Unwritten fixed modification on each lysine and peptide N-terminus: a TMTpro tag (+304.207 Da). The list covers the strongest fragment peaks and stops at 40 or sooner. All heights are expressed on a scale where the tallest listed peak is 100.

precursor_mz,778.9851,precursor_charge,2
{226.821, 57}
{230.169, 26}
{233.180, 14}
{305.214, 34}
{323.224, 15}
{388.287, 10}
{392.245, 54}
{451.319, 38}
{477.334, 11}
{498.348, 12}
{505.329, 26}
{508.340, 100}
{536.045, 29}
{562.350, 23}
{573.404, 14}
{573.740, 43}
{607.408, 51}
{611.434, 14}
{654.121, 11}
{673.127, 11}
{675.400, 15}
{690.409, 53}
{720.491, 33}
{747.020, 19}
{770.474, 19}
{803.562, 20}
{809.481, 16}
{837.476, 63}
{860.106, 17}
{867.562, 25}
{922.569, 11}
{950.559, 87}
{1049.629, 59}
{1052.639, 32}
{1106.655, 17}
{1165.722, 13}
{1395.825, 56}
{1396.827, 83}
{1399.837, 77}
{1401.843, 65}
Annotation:
- y1 +K, 451.32
- y2 +G, 508.34
- y3 +V, 607.41
- y4 +L, 720.49
- y5 +F, 867.56
- y7 +GQ, 1052.64
- y8 +I, 1165.72
- b1 +S, 392.25
- b2 +I, 505.33
- b3 +G, 562.35
- b4 +Q, 690.41
- b5 +F, 837.48
- b6 +L, 950.56
- b7 +V, 1049.63
- b8 +G, 1106.66
- a2, 477.33
- a5, 809.48
- a6, 922.57
- parent-NH3 2+, 770.47
- whole tag, 305.21
Candidate: SIGQFLVGK (confidence 0.99)
Precursor error: -1.7 ppm
Explained intensity: 56%
Bonds covered: 8 of 8
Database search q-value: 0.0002

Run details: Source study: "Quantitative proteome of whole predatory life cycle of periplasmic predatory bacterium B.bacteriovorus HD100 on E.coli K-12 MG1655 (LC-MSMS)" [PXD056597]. The analysed material came from Bdellovibrio bacteriovorus HD100. Experimental condition: strain: HD100 and K-12 MG1655; material: cell pellet; genotype: wild type; medium: Ca/HEPES buffer. Proteolysis was carried out with trypsin. The mass spectrometer used for acquisition was Orbitrap Fusion Lumos.